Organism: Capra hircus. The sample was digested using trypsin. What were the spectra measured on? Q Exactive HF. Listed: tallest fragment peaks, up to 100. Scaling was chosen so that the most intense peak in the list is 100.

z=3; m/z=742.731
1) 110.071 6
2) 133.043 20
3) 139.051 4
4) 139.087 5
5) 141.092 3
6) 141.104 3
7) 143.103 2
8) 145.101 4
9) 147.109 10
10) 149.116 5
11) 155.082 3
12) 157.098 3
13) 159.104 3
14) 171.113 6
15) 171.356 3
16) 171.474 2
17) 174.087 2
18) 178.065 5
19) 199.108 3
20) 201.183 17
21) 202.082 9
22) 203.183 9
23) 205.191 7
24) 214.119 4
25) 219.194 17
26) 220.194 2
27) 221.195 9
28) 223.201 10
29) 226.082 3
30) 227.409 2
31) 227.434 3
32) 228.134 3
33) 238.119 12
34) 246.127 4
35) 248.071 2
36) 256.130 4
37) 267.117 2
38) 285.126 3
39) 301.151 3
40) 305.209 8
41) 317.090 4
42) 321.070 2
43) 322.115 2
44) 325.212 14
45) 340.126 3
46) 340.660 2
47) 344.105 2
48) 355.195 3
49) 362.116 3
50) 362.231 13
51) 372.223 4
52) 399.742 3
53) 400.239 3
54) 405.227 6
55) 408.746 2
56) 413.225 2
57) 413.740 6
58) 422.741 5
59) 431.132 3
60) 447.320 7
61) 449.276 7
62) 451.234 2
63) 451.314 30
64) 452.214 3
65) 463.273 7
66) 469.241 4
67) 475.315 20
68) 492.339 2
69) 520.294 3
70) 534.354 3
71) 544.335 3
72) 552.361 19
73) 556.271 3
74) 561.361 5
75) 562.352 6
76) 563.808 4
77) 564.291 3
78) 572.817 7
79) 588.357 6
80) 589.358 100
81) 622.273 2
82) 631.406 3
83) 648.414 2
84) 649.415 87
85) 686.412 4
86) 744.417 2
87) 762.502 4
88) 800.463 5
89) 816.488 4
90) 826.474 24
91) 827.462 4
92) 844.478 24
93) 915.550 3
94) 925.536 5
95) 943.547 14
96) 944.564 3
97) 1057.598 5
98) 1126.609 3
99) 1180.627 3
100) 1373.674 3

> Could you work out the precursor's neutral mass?
The calculation (m/z − 1.00728) × 3 returns 2225.171 Da.

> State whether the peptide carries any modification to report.
Yes, it has an iTRAQ 8-plex tag on the N-terminus, carbamidomethylation on C10, carbamidomethylation on C11 and an iTRAQ 8-plex tag on K15.

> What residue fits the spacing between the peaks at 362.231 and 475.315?
gap=113.084; residue=leucine or isoleucine (L/I); residue mass=113.084

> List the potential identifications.
- (+304.21)-GLNPGTVNSC(+57.02)C(+57.02)IPTK(+304.21) (99%)

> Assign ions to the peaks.
immonium C(cam) at 133.043, int PG at 155.082, int PT-CO at 171.113, int NS-CO at 174.087, int PT at 199.108, int NS at 202.082, int VN at 214.119, int LN at 228.134, int PGT-H2O at 238.119, int PGT at 256.130, int VNS at 301.151, tag ion at 305.209, y3++ at 325.212, int PGTV at 355.195, b1+ at 362.231, a2+ at 447.320, y1+ at 451.314, int PGTVN at 469.241, b2+ at 475.315, y2-H2O+ at 534.354, y2+ at 552.361, int PGTVNS at 556.271, a3+ at 561.361, b3+ at 589.358, y3-H2O+ at 631.406, y3+ at 649.415, b4+ at 686.412, y4+ at 762.502, a6+ at 816.488, b6-H2O+ at 826.474, b6-NH3+ at 827.462, b6+ at 844.478, a7+ at 915.550, b7-H2O+ at 925.536, b7+ at 943.547, b8+ at 1057.598, b9-H2O+ at 1126.609

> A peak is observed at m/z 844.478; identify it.
It is b6+ at m/z 844.478: the first 6 residues (GLNPGT), charge 1+.

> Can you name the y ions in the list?
y1, y2, y3 and y4.

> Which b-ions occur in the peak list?
b1, b2, b3, b4, b6, b7 and b8.